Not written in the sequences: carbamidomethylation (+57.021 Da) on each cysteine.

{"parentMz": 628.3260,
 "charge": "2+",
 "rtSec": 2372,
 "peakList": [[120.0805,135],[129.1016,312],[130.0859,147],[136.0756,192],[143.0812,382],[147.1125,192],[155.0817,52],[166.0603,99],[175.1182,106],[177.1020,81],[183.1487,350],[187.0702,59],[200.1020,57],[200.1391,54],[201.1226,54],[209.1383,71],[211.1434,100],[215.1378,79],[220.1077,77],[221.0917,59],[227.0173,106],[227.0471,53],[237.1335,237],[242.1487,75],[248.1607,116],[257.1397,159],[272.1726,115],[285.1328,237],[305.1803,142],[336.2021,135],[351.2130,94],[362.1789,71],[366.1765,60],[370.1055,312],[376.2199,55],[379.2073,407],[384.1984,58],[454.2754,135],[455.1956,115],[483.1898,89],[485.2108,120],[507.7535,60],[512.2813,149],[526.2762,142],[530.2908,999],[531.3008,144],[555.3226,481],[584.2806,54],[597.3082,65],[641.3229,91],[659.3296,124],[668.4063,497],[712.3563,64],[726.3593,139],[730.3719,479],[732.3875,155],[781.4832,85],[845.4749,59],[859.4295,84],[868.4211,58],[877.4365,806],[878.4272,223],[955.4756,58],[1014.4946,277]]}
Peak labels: 147.1125 -> y1, 248.1607 -> y2, 305.1803 -> y3, 376.2199 -> y4, 530.2908 -> y6, 659.3296 -> y7, 730.3719 -> y8, 877.4365 -> y9, 1014.4946 -> y10, 507.7535 -> y10++, 143.0812 -> b1, 242.1487 -> b2, 379.2073 -> b3, 526.2762 -> b4, 597.3082 -> b5, 726.3593 -> b6, 129.1016 -> y1-H2O, 130.0859 -> y1-NH3, 512.2813 -> y6-H2O, 257.1397 -> y6-NH3++, 641.3229 -> y7-H2O, 712.3563 -> y8-H2O, 859.4295 -> y9-H2O, 351.2130 -> a3, 155.0817 -> internal PG, 209.1383 -> internal VH-CO, 237.1335 -> internal VH, 285.1328 -> internal HF, 485.2108 -> internal HFAE, 120.0805 -> F immonium
Assignment: (carb)-VVHFAEPGAGTK - fairly confident
Chemical formula: C56H86N16O17; Backbone bonds with an ion: 10 of 11; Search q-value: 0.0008; Protein match: Unconventional myosin-XVIIIa (MYO18A, Q92614); Neutral mass: 1254.637 Da; Residues whose order the peaks leave open: P7-G8

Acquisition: In terms of species, the sample is from Homo sapiens. The sample: strain: HepG2-NTCP-K7; material: cell extract; time: 5 min; extract: streptavidin bead pull-down, urea elution. For digestion, trypsin was used. MS/MS on Orbitrap Exploris 480, fragmentation by HCD.